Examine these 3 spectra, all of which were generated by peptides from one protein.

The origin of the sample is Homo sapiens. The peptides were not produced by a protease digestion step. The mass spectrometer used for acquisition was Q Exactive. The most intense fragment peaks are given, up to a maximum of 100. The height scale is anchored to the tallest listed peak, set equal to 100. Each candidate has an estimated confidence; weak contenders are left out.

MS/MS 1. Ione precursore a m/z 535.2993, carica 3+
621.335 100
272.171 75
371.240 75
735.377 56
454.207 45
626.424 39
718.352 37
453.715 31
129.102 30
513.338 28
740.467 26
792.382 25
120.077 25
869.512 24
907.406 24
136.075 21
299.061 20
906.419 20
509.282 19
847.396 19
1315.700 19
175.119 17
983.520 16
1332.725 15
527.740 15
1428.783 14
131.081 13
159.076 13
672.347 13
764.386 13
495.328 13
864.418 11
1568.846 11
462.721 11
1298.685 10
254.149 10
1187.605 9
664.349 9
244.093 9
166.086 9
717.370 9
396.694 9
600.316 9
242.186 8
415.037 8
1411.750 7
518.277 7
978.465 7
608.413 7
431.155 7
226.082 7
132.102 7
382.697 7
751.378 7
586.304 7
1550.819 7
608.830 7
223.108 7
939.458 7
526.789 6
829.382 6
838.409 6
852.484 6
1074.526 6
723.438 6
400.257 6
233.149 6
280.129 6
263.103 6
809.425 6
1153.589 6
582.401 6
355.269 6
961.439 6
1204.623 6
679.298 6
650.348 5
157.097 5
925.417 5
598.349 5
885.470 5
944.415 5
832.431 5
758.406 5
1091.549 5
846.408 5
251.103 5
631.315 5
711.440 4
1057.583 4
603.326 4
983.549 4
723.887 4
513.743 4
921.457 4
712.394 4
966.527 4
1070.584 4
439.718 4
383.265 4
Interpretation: GTIKLLNENSYVPR
How sure: near certain, 99%
Peaks accounted for:
ion	m/z
a2	131.081
imm(Y)	136.075
b2	159.076
y1	175.119
int. SY-CO	223.108
int. NE-H2O	226.082
int. IK	242.186
int. NE	244.093
int. SY	251.103
b3-H2O	254.149
y2	272.171
int. IKL	355.269
y3	371.240
b4	400.257
b5-H2O	495.328
b5	513.338
b10-H2O 2+	526.789
y5-H2O	603.326
b6-H2O	608.413
y5	621.335
b6	626.424
y6-H2O	717.370
y6-NH3	718.352
b7-NH3	723.438
y6	735.377
b7	740.467
y7-H2O	846.408
y7-NH3	847.396
b8-NH3	852.484
y7	864.418
b8	869.512
y8-NH3	961.439
b9-NH3	966.527
y8	978.465
b9	983.549
b10	1070.584
y9-NH3	1074.526
y9	1091.549
y10-NH3	1187.605
y10	1204.623
b12-NH3	1315.700
b12	1332.725
b13-H2O	1411.750
y12-NH3	1428.783

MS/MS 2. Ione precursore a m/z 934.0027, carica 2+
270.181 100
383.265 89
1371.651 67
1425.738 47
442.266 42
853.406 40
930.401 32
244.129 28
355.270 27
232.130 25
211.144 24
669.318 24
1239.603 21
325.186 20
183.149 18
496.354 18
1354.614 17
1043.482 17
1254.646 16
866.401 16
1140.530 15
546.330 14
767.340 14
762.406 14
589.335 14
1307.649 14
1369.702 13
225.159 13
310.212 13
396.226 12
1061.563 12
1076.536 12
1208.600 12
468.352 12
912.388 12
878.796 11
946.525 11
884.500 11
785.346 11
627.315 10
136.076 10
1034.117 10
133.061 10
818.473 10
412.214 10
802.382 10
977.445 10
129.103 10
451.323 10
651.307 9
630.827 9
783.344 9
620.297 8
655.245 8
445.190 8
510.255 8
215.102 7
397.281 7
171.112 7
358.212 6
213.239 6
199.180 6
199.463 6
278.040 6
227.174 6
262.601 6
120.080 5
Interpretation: IGVLIYM(+15.99)DQTKFPIVN
How sure: near certain, 99%
Peaks accounted for:
ion	m/z
imm(F)	120.080
y1	133.061
imm(Y)	136.076
b2	171.112
int. PI-CO	183.149
int. LI-CO	199.180
int. PI	211.144
y2-NH3	215.102
int. LI	227.174
y2	232.130
b3	270.181
int. PIV	310.212
a4	355.270
int. FPI	358.212
b4	383.265
y4	442.266
a5	468.352
b5	496.354
y5	589.335
b11-H2O 2+	630.827
y7	818.473
y8	946.525
y9	1061.563
y10	1208.600
y11-NH3	1354.614
y11	1371.651
b12	1425.738

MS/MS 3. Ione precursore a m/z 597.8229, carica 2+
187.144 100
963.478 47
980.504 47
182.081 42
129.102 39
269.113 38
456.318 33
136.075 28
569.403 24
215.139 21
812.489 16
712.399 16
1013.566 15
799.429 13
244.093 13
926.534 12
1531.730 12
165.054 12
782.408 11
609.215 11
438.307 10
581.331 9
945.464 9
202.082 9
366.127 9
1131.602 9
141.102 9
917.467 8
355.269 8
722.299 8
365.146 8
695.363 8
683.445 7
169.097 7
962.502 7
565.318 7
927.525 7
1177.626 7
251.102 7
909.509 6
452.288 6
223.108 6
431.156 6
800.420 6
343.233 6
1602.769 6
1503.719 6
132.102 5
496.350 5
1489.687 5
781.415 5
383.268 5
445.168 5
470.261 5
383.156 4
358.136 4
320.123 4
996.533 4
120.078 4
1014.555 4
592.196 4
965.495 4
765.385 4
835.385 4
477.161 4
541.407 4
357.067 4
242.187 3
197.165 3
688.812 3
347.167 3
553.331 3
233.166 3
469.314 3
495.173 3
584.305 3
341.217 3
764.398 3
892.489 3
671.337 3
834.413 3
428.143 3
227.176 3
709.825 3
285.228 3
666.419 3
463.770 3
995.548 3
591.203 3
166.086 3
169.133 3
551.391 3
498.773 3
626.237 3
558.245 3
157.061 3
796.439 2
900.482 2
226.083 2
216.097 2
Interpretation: TIKLLNENSY
How sure: near certain, 99%
Peaks accounted for:
ion	m/z
imm(Y)	136.075
y1	182.081
a2	187.144
int. NS	202.082
b2	215.139
int. NE-CO	216.097
int. NE-H2O	226.083
int. LL	227.176
int. IK	242.187
int. NE	244.093
y2-H2O	251.102
y2	269.113
int. LLN	341.217
b3	343.233
int. IKL	355.269
int. NEN	358.136
y3-H2O	365.146
y3-NH3	366.127
y3	383.156
b4-H2O	438.307
int. NENS	445.168
b4	456.318
b8 2+	463.770
int. KLLN	469.314
int. LLNE	470.261
y4-NH3	495.173
b9-NH3 2+	498.773
a5	541.407
b5-H2O	551.391
b5	569.403
y5-NH3	609.215
y5	626.237
b6-NH3	666.419
b6	683.445
y6-NH3	722.299
b7	812.489
y7-NH3	835.385
b8-NH3	909.509
b8	926.534
y8-H2O	962.502
y8-NH3	963.478
y8	980.504
b9-H2O	995.548
b9-NH3	996.533
b9	1013.566

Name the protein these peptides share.
Transferrin receptor protein 1 (TFRC, P02786).

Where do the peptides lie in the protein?
GTIKLLNENSYVPR (142-155), TIKLLNENSY (143-152), IGVLIYMDQTKFPIVN (277-292).

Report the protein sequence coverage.
Sequence coverage is 4% (30 of 760 residues).